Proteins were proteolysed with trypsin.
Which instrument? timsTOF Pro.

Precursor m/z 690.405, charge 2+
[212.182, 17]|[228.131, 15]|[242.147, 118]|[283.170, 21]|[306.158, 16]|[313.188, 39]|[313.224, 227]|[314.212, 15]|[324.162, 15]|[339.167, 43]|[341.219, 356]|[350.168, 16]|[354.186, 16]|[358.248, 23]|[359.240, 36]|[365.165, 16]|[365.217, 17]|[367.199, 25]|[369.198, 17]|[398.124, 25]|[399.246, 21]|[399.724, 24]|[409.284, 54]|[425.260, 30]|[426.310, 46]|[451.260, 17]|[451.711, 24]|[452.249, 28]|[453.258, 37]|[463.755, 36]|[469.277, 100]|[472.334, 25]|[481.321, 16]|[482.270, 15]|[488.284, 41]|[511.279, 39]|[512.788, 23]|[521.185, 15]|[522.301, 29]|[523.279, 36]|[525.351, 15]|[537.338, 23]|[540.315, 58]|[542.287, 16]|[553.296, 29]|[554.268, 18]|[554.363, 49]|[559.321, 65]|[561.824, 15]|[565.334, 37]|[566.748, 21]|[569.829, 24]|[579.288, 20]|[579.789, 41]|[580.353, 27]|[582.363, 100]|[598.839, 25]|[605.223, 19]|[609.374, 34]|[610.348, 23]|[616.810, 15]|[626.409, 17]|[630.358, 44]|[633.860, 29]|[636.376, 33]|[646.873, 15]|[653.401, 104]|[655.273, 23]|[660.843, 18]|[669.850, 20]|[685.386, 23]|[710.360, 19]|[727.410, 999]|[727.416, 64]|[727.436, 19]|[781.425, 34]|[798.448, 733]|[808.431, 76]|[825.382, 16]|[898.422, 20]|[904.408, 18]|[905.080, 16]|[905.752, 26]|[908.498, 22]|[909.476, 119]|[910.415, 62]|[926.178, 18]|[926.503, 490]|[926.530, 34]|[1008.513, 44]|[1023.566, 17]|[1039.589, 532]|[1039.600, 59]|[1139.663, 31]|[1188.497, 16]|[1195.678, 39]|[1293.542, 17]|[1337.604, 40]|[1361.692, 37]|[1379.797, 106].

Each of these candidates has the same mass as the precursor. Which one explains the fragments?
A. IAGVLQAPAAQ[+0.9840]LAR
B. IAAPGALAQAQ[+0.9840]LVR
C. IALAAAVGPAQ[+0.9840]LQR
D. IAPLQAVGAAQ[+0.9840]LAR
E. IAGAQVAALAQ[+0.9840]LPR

IAGVLQAPAAQ[+0.9840]LAR, labeled A.

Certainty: 99%
Assigned peaks: 727.410 = y7, 798.448 = y8, 1039.589 = y10, 926.503 = y9, 341.219 = b4, 313.224 = a4, 909.476 = y9-NH3, 242.147 = b3, 1379.797 = precursor, 653.401 = b7, 582.363 = b6, 559.321 = y5, 554.363 = a6, 630.358 = y6, 488.284 = y4, 313.188 = LQA internal, 1195.678 = y12, 565.334 = b6-NH3, 359.240 = y3, 463.755 = y9²⁺, 781.425 = y8-NH3, 636.376 = b7-NH3, 633.860 = y13²⁺, 553.296 = PAAQ[+0.9840]LA internal, 399.724 = y8²⁺, 569.829 = y11²⁺, 542.287 = y5-NH3